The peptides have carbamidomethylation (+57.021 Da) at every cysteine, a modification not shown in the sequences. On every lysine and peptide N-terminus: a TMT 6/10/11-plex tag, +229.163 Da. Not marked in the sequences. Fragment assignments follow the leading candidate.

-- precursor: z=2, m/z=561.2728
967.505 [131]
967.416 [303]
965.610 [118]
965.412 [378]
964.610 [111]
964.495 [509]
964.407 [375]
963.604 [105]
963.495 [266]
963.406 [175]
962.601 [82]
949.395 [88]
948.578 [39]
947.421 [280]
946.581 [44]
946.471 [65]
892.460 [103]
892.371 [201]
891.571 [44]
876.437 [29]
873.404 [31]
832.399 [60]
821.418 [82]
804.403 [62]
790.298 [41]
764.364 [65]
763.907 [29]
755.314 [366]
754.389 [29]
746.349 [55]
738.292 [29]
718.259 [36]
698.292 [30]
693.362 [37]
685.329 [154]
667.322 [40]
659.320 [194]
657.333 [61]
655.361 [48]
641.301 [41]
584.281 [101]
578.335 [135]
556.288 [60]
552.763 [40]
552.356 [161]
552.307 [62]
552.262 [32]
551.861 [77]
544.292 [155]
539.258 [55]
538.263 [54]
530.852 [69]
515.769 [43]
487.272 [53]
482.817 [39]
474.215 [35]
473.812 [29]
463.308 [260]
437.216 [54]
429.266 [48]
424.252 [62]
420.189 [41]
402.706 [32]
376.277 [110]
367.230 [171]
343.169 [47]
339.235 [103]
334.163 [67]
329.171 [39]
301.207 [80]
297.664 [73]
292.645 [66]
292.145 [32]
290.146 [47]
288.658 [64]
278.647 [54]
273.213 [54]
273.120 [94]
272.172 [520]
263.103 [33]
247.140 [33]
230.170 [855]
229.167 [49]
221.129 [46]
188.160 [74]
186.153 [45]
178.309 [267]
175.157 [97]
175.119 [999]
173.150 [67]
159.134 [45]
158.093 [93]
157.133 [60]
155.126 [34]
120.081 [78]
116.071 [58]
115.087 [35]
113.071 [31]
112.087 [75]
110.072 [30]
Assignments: 175.119 = y1+ +R, 290.146 = y2+ +D, 437.216 = y3+ +F, 538.263 = y4+ +T, 698.292 = y5+ +C, 755.314 = y6+ +G, 367.230 = b1+ +H, 424.252 = b2+ +G, 584.281 = b3+ +C, 685.329 = b4+ +T, 343.169 = b4++, 832.399 = b5+ +F, 947.421 = b6+ +D, 474.215 = b6++, 158.093 = y1-NH3+, 273.120 = y2-NH3+, 420.189 = y3-NH3+, 738.292 = y6-NH3+, 667.322 = b4-H2O+, 334.163 = b4-H2O++, 339.235 = a1+, 556.288 = a3+, 657.333 = a4+, 804.403 = a5+, 552.262 = prec-H2O++, 552.763 = prec-NH3++, 110.072 = imm H, 112.087 = imm R-NH3, 120.081 = imm F, 230.170 = whole tag
Assignment: HGCTFDR (99%)
PTMs: only the fixed ones; Formula: C44[13C]4H73N14[15N]O14S; Share of listed intensity explained: 37%; Cleavages seen: 6 of 6; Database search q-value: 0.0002; Precursor neutral mass: 1120.531 Da; Stretches of unproven order: none

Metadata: Sample from Arabidopsis thaliana. Sample details: strain: Col-4; material: seedlings; genotype: wild type; medium: half-strength Murashige and Skoog, 1% sucrose, agar; fraction: 5. Proteins were proteolysed with trypsin. Which instrument and fragmentation? Orbitrap Fusion Lumos and HCD.